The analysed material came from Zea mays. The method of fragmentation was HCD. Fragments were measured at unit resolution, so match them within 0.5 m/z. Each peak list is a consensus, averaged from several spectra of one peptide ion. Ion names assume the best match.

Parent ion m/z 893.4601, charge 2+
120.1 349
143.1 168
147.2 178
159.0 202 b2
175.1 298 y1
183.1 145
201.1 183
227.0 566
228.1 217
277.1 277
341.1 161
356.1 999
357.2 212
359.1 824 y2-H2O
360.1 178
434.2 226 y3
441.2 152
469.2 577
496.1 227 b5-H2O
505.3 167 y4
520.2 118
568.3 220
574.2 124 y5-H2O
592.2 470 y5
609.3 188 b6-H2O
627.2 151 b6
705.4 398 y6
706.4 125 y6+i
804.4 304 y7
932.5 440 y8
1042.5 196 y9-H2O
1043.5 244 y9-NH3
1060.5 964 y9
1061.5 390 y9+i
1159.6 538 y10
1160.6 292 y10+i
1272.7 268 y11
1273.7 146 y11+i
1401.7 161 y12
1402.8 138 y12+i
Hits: {"SAPEELVQQVLSAGW(+15.99)R": "99%"}
PTMs: oxidation on W15; Molecular formula: C78H124N22O26; Matched intensity: 61%; From protein: Beta-amylase (BMY1, P55005); Stretches of unproven order: S1-A2, P3-E4, G14-W15